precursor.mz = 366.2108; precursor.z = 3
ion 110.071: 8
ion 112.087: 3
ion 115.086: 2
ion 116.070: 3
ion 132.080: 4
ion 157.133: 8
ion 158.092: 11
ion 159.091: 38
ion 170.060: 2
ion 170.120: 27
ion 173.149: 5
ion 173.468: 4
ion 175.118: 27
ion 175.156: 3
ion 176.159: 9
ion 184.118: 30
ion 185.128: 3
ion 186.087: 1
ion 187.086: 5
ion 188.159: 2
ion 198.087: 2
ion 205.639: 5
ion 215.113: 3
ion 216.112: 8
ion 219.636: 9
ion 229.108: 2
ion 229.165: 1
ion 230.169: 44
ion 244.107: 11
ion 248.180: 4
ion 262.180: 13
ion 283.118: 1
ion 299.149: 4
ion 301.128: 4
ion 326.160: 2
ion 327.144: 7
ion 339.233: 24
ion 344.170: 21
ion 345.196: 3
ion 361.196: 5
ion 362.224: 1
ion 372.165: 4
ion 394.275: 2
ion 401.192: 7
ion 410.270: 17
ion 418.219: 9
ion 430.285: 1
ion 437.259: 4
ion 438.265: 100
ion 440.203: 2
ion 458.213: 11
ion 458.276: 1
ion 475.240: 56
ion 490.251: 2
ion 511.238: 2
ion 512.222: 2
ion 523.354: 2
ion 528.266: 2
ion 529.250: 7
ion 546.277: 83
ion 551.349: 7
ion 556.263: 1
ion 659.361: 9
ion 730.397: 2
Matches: {"(tmt)-HALAGGWR": 0.99}
Molecular formula: C47[13C]4H78N15[15N]O11
Error: -3.2 ppm
Cleavages seen: 7 of 7
Measured neutral mass: 1095.611 Da
Residues whose order the peaks leave open: none
Explained peaks:
ion	m/z
imm. H	110.071
imm. R-NH3	112.087
internal-AL-CO	157.133
y1-NH3	158.092
imm. W	159.091
y1	175.118
b1 2+	184.118
internal-AL	185.128
internal-AGG	186.087
internal-GW-CO	216.112
b2 2+	219.636
cleaved tag	230.169
internal-GW	244.107
internal-GGW	301.128
a1	339.233
y2-NH3	344.170
y2	361.196
internal-AGGW	372.165
y3-NH3	401.192
a2	410.270
y3	418.219
b2	438.265
y4-NH3	458.213
y4	475.240
a3	523.354
y5-NH3	529.250
y5	546.277
b3	551.349
y6	659.361
y7	730.397

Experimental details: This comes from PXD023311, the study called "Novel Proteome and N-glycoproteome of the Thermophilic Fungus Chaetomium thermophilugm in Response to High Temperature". Source species: Thermochaetoides thermophila. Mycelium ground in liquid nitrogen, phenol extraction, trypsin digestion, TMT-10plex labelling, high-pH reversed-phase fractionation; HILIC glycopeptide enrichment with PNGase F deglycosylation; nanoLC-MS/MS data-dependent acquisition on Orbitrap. Experimental condition: strain: CGMCC 3.17990; material: mycelium; medium: CCM medium; time: 3 days growth; temperature: 30, 50 and 55 °C mixed in one TMT set; fraction: 9. Protease used: trypsin. The fragmentation method was HCD, and the measurements were made on Q Exactive Plus.